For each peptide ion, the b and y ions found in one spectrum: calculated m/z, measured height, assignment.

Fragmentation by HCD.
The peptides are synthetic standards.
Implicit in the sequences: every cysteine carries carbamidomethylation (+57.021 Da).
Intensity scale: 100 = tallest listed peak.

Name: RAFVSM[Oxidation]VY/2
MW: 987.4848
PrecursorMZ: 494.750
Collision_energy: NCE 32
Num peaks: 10
182.08 55 y1
228.15 1 b2
237.64 1 b4^2
281.15 14 y2
354.68 3 b6^2
375.21 14 b3
474.28 38 b4
561.31 22 b5
708.35 100 b6
807.42 24 b7

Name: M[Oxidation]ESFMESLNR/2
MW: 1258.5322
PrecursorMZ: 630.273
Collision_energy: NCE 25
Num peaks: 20
175.12 7 y1
277.09 72 b2
289.16 14 y2
364.12 28 b3
375.18 2 y6^2
402.25 10 y3
448.72 2 y7^2
489.28 44 y4
492.23 2 y8^2
511.19 8 b4
618.32 60 y5
642.23 7 b5
749.36 59 y6
771.27 6 b6
858.30 1 b7
896.43 56 y7
971.38 1 b8
983.46 100 y8
1085.43 1 b9
1112.50 11 y9

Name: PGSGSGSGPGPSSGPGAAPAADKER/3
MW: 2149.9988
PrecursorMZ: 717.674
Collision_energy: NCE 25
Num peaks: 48
155.08 6 b2
175.12 4 y1
216.63 1 y3^2
242.11 5 b3
299.14 5 b4
304.16 1 y2
309.66 1 y5^2
386.17 6 b5
393.71 55 y7^2
429.23 16 y8^2
432.26 6 y3
443.19 4 b6
464.75 4 y9^2
530.22 10 b7
541.78 33 y11^2
547.28 3 y4
570.29 13 y12^2
587.24 10 b8
613.81 7 y13^2
618.32 4 y5
684.29 5 b9
689.36 5 y6
705.85 8 y15^2
734.36 2 y16^2
741.32 10 b10
782.89 13 y17^2
786.41 100 y7
811.40 9 y18^2
838.37 1 b11
854.92 3 y19^2
857.45 20 y8
883.43 6 y20^2
925.40 6 b12
926.94 2 y21^2
928.48 4 y9
955.45 3 y22^2
985.51 4 y10
988.95 1 b24^2
998.97 3 y23^2
1012.43 6 b13
1027.48 4 y24^2
1069.45 11 b14
1082.56 6 y11
1139.58 3 y12
1223.53 2 b16
1226.61 1 y13
1294.57 4 b17
1365.60 8 b18

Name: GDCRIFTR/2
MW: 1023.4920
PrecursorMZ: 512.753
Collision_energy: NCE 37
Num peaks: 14
173.06 2 b2
175.12 19 y1
245.10 1 b4^2
276.17 4 y2
333.09 2 b3
346.71 1 y5^2
423.24 14 y3
426.73 100 y6^2
484.24 1 y7^2
489.19 5 b4
536.32 16 y4
602.27 2 b5
749.34 3 b6
850.39 1 b7

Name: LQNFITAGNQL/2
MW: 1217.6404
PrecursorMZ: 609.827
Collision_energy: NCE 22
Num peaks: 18
132.10 5 y1
242.15 32 b2
260.16 17 y2
356.19 14 b3
374.20 7 y3
431.22 19 y4
502.26 32 y5
503.26 46 b4
603.31 100 y6
616.35 59 b5
716.39 16 y7
717.39 21 b6
788.43 16 b7
845.45 7 b8
863.46 4 y8
959.49 9 b9
977.51 6 y9
1087.55 8 b10

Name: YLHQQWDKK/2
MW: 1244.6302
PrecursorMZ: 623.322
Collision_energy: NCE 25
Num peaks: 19
147.11 15 y1
275.21 43 y2
277.15 5 b2
390.23 4 y3
414.21 20 b3
416.72 1 y6^2
485.25 100 y7^2
486.22 1 b7^2
541.79 13 y8^2
542.27 6 b4
550.27 4 b8^2
576.31 6 y4
670.33 8 b5
704.37 7 y5
832.43 17 y6
856.41 5 b6
969.49 17 y7
971.44 43 b7
1099.53 11 b8

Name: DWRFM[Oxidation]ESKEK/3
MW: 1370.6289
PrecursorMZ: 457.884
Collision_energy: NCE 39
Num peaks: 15
147.11 100 y1
229.61 9 b3^2
246.14 17 y4^2
276.16 49 y2
302.11 12 b2
404.25 27 y3
441.18 6 b6^2
458.21 64 b3
491.28 47 y4
535.77 31 y8^2
605.28 27 b4
620.33 31 y5
628.81 5 y9^2
752.32 6 b5
767.36 5 y6

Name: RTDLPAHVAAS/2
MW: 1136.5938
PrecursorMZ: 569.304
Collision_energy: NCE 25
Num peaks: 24
106.05 1 y1
177.09 3 y2
248.12 1 y3
258.16 1 b2
292.16 1 b5^2
327.68 1 b6^2
347.19 4 y4
373.18 5 b3
396.21 96 b7^2
445.75 92 b8^2
481.26 100 b9^2
484.25 2 y5
486.27 4 b4
516.78 77 b10^2
555.29 1 y6
583.32 1 b5
652.34 1 y7
654.36 5 b6
765.43 1 y8
791.42 5 b7
880.45 1 y9
890.48 1 b8
961.52 1 b9
981.50 1 y10